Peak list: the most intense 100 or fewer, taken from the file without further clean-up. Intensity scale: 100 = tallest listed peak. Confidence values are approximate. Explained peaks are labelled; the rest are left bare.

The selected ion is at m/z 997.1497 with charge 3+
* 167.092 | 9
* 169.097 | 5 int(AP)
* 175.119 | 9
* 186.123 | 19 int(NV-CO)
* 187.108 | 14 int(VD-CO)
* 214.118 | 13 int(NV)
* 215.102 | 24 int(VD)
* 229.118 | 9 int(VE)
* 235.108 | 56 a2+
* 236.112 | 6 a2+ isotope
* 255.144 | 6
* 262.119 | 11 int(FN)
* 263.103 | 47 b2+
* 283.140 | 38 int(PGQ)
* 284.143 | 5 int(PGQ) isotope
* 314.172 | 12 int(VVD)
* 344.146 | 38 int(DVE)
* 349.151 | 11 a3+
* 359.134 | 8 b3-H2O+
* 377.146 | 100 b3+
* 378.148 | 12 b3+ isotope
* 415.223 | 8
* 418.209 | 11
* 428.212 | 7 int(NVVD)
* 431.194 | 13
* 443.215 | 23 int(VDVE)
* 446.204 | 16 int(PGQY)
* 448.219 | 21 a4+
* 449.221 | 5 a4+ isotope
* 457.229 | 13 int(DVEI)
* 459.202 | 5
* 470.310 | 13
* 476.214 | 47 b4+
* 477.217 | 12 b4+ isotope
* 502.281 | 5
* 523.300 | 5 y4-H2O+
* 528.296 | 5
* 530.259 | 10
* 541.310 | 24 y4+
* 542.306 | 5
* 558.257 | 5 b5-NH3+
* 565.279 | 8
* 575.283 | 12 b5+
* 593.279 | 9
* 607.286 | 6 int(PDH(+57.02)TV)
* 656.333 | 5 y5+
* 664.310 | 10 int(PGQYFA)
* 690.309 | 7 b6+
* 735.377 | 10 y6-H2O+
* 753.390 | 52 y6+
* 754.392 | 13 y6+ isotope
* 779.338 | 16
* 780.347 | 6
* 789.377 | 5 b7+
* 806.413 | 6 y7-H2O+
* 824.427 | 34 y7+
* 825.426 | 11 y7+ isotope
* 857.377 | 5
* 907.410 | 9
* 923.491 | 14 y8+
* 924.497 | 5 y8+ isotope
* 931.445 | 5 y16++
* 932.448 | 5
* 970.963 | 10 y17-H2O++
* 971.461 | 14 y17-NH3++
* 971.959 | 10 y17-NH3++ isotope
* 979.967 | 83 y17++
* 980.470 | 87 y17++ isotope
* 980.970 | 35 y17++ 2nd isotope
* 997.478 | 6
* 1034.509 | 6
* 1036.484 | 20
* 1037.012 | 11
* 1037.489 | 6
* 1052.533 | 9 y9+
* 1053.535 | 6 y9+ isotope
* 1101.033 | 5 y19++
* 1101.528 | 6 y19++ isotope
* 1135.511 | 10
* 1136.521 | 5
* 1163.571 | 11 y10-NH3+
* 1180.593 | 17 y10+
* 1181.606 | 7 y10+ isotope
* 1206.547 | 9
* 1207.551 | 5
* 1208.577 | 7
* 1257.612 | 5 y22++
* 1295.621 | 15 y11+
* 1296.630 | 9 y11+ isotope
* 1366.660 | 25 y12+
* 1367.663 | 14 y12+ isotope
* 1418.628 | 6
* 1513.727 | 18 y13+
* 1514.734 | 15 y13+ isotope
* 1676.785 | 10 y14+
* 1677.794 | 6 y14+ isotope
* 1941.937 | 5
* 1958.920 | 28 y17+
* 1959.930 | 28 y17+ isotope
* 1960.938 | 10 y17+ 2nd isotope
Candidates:
1. DFNVVDVEIPGQYFADQEVAPDH(+57.02)TVK (fairly high, 90%)
PTMs: carbamidomethylation on H23 | Formula: C134H197N33O45 | Bonds covered: 19 of 25 | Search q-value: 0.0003 | Measured neutral mass: 2988.427 Da | Order not shown by the fragments: D1-F2, E8-I9, G11-Q12, H23-K26

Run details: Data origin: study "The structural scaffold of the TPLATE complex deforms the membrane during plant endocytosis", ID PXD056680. The biological material was derived from Arabidopsis thaliana. The digesting enzyme was trypsin.